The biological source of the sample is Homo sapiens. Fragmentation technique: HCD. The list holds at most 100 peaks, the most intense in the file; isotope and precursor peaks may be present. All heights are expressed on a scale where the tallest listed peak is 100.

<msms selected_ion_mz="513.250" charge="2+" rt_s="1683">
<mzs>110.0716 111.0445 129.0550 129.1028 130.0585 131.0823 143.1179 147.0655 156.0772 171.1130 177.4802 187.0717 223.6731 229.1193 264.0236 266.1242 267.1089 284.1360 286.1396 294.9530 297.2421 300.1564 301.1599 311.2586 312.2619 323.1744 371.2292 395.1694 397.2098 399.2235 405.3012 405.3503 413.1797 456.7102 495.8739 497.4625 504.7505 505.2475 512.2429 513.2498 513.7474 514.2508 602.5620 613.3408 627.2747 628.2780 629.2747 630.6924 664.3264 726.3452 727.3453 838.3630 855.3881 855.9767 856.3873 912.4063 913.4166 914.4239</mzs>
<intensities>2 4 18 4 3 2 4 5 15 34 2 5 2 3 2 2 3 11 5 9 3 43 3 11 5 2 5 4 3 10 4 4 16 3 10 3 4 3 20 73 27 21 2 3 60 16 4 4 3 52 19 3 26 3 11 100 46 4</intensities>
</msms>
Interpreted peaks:
156.0772: y1
284.1360: y2
413.1797: y3
627.2747: y5
726.3452: y6
855.3881: y7
912.4063: y8
456.7102: y8++
171.1130: b2
300.1564: b3
399.2235: b4
266.1242: y2-H2O
267.1089: y2-NH3
395.1694: y3-H2O
838.3630: y7-NH3
143.1179: a2
371.2292: a4
513.2498: parent++
187.0717: internal GE
229.1193: internal EV
286.1396: internal GEV
110.0716: Imm-H
301.1599: b3 isotope
513.7474: parent++ isotope
514.2508: parent++ 2nd isotope
628.2780: y5 isotope
727.3453: y6 isotope
856.3873: y7 isotope
913.4166: y8 isotope
914.4239: y8 2nd isotope
First choice: IGEVDVEQH
Confidence in the match: confident
Elemental formula: C43H68N12O17
Share of listed intensity explained: 82%
Bonds covered: 7 of 8
Species: Homo sapiens
Precursor neutral mass: 1024.485 Da